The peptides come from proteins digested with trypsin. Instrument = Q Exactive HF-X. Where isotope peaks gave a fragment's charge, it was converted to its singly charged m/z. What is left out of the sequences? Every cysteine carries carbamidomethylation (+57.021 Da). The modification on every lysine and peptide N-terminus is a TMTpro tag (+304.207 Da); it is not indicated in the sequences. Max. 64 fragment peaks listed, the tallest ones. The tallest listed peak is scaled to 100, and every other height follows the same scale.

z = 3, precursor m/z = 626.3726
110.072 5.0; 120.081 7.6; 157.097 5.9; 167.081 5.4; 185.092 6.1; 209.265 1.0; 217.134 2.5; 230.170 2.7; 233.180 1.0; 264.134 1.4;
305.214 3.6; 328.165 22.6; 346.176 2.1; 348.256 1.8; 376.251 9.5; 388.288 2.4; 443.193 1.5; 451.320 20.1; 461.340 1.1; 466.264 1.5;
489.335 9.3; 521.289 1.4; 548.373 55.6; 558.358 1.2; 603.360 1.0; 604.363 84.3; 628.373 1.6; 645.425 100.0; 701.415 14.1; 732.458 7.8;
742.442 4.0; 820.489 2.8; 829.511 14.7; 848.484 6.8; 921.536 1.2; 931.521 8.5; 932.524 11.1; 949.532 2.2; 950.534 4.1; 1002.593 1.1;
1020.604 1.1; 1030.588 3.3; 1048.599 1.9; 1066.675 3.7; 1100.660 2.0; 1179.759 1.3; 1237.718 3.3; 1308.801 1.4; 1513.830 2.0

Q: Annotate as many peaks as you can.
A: 451.32 y1+ +K, 548.37 y2+ +P, 645.43 y3+ +P, 732.46 y4+ +S, 829.51 y5+ +P, 376.25 b1+ +A, 489.34 b2+ +L, 604.36 b3+ +D, 701.42 b4+ +P, 848.48 b5+ +F, 949.53 b6+ +T, 1048.60 b7+ +V, 628.37 y9-H2O++, 931.52 b6-H2O+, 1030.59 b7-H2O+, 348.26 a1+, 461.34 a2+, 820.49 a5+, 921.54 a6+, 1020.60 a7+, 157.10 internal PS-CO, 167.08 internal PS-H2O, 185.09 internal PS, 328.17 internal PFT-H2O, 346.18 internal PFT, 120.08 imm(F), 305.21 tag ion

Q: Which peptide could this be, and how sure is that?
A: ALDPFTVPSPPK, 0.99

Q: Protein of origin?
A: Titin (TTN, A0A9F5I8Y1), residues 25268 to 25279.

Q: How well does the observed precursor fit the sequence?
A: From the calculated m/z, 626.3725, an error of +0.2 ppm follows.